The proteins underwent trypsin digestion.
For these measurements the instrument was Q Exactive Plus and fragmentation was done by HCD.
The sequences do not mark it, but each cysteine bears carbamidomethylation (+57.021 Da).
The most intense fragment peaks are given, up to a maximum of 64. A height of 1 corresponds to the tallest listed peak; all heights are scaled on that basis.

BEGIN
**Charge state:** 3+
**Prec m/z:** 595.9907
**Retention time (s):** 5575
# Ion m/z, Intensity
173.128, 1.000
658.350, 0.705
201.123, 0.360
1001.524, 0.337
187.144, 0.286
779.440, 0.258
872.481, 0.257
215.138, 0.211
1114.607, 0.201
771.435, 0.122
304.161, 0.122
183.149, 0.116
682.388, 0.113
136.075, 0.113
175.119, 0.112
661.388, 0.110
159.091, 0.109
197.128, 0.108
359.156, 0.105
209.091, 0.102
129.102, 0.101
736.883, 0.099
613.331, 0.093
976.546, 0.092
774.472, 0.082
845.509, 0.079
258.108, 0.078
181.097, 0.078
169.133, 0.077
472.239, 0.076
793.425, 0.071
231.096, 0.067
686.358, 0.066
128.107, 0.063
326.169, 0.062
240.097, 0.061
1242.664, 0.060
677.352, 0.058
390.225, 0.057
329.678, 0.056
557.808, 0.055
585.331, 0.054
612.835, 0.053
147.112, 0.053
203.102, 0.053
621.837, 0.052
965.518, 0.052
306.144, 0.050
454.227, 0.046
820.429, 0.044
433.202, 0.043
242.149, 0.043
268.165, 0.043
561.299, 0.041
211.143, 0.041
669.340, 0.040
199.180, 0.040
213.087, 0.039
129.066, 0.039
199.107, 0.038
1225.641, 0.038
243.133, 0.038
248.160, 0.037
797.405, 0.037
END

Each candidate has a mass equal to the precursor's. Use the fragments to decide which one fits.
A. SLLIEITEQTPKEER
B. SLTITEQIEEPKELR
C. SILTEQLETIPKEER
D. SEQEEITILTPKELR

C, peptide SILTEQLETIPKEER.

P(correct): 0.99
Fragment assignments: 173.128 = a2 | 175.119 = y1 | 183.149 = internal IP-CO | 201.123 = b2 | 203.102 = internal TE-CO | 211.143 = internal IP | 213.087 = internal TE-H2O | 231.096 = internal TE | 240.097 = internal EQ-H2O | 242.149 = internal QL | 243.133 = internal LE | 258.108 = internal EQ | 304.161 = y2 | 329.678 = y5^2 | 359.156 = internal TEQ | 433.202 = y3 | 472.239 = internal LTEQ | 557.808 = y9^2 | 561.299 = y4 | 612.835 = y10-H2O^2 | 621.837 = y10^2 | 658.350 = y5 | 677.352 = y11-H2O^2 | 686.358 = y11^2 | 736.883 = y12^2 | 771.435 = y6 | 793.425 = y13^2 | 872.481 = y7 | 1001.524 = y8 | 1114.607 = y9 | 1225.641 = y10-NH3 | 1242.664 = y10
Likely interfering peptide: TLMALGSVAVTK [z=2] - 147.112 = y1 | 215.138 = b2 | 248.160 = y2 | 661.388 = y7 | 774.472 = y8 | 845.509 = y9 | 976.546 = y10